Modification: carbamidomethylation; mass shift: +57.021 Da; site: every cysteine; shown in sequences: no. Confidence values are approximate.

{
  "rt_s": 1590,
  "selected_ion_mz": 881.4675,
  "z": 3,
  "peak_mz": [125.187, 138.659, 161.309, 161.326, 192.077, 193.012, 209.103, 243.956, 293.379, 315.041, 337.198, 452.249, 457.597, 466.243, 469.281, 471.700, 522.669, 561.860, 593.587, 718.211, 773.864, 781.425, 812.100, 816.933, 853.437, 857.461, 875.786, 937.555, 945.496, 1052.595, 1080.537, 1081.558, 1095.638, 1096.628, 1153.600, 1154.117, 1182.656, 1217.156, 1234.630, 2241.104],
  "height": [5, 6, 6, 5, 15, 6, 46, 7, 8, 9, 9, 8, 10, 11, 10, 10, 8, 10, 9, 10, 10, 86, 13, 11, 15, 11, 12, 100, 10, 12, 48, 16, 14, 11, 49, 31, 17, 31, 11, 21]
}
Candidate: AHKETGKGEAAPGPQSSAPAQRPQLK picked at isotope +1 (prob. 0.90)
Modified residues: none
Elemental formula: C112H185N37O37
Monoisotopic mass: 2640.3732 Da
Protein match: Protein phosphatase 1 regulatory subunit 15A (PPP1R15A, O75807)
Protein positions: 275-300
Organism: Homo sapiens
Order not fixed by the main ion series: A1-H2, T5-K7, G8-A10, P12-G13, P14-Q15, S17-A18, P19-K26
Peak annotations: {"937.56": "y8", "469.28": "y8^2", "1095.64": "y10", "1182.66": "y11", "781.43": "y15^2", "816.93": "y16^2", "945.50": "y19^2", "1217.16": "y24^2", "209.10": "b2", "337.20": "b3", "466.24": "b4", "1080.54": "b11", "1234.63": "b13"}

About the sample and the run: In terms of species, the sample is from Homo sapiens. Enzyme: trypsin. Frag. method: HCD.